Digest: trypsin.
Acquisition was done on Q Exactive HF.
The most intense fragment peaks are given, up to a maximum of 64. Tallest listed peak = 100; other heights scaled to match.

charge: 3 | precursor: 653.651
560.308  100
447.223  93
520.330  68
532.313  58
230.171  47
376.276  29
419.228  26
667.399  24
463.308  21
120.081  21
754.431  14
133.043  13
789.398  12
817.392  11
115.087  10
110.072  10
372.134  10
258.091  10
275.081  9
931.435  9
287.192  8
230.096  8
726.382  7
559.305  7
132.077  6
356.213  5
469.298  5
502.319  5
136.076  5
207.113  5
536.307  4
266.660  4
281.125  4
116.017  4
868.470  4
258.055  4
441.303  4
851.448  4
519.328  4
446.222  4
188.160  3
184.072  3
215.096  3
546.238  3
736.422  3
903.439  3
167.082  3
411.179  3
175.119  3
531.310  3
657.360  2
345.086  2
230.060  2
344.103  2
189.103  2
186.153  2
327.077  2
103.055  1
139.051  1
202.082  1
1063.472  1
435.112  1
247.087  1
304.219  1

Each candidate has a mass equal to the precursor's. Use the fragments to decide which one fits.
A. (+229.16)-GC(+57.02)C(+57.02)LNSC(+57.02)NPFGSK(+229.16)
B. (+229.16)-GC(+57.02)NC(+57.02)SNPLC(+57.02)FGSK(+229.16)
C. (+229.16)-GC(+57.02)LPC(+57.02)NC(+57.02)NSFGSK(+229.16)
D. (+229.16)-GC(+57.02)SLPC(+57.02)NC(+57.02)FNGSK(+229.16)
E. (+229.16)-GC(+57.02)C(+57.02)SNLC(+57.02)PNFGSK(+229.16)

Candidate C, (+229.16)-GC(+57.02)LPC(+57.02)NC(+57.02)NSFGSK(+229.16).

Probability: 99%
Peak annotations: y1 376.276, y2 463.308, y3 520.330, y4 667.399, y5 754.431, y6 868.470, b1 287.192, b2 447.223, b3 560.308, b4 657.360, b5 817.392, b6 931.435, y3-H2O 502.319, y5-H2O 736.422, y6-NH3 851.448, a2 419.228, a3 532.313, a5 789.398, a6 903.439, internal-NS-H2O 184.072, internal-NS 202.082, internal-PC(+57.02)-CO 230.096, internal-C(+57.02)N-CO 247.087, internal-PC(+57.02) 258.091, internal-C(+57.02)N 275.081, internal-PC(+57.02)N 372.134, internal-C(+57.02)NC(+57.02) 435.112, F immonium 120.081, C(cam) immonium 133.043, tag ion 230.171